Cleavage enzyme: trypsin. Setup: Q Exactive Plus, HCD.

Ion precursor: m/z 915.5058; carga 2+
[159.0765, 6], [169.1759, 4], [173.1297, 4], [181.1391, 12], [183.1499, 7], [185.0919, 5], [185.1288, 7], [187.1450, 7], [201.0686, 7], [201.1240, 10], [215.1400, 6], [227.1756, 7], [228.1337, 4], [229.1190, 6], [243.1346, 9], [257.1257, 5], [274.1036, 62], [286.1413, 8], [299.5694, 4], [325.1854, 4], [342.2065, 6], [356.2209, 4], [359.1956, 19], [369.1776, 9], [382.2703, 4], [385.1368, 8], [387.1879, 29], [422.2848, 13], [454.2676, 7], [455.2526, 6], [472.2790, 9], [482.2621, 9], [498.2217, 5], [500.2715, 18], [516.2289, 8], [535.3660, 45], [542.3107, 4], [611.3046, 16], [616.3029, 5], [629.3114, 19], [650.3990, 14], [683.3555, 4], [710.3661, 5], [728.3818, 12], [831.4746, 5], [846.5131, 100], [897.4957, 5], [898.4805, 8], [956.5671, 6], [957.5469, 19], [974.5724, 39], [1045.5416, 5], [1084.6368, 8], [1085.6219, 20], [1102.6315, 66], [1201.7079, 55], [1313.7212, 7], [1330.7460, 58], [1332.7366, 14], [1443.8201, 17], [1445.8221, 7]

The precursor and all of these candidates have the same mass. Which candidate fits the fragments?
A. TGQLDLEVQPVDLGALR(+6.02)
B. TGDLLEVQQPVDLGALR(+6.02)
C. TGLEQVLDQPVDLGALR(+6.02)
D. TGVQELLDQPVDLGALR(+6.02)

Candidate B: TGDLLEVQQPVDLGALR(+6.02). The matched b and y ions number 7 for A, 16 for B, 7 for C and 7 for D.

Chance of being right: 99%
Ion assignments: 159.0765 [b2], 181.1391 [y1], 185.1288 [int(AL)], 201.1240 [int(DL-CO)], 215.1400 [int(LE-CO)], 227.1756 [int(LL)], 228.1337 [int(VQ)], 229.1190 [int(DL)], 243.1346 [int(LE)], 257.1257 [int(QQ)], 274.1036 [b3], 286.1413 [int(GDL)], 325.1854 [int(QPV)], 356.2209 [int(LLE)], 359.1956 [a4], 369.1776 [b4-H2O], 387.1879 [b4], 422.2848 [y4], 472.2790 [a5], 482.2621 [b5-H2O], 500.2715 [b5], 535.3660 [y5], 611.3046 [b6-H2O], 629.3114 [b6], 650.3990 [y6], 710.3661 [b7-H2O], 728.3818 [b7], 846.5131 [y8], 956.5671 [y9-H2O], 957.5469 [y9-NH3], 974.5724 [y9], 1102.6315 [y10], 1201.7079 [y11], 1313.7212 [y12-NH3], 1330.7460 [y12], 1443.8201 [y13]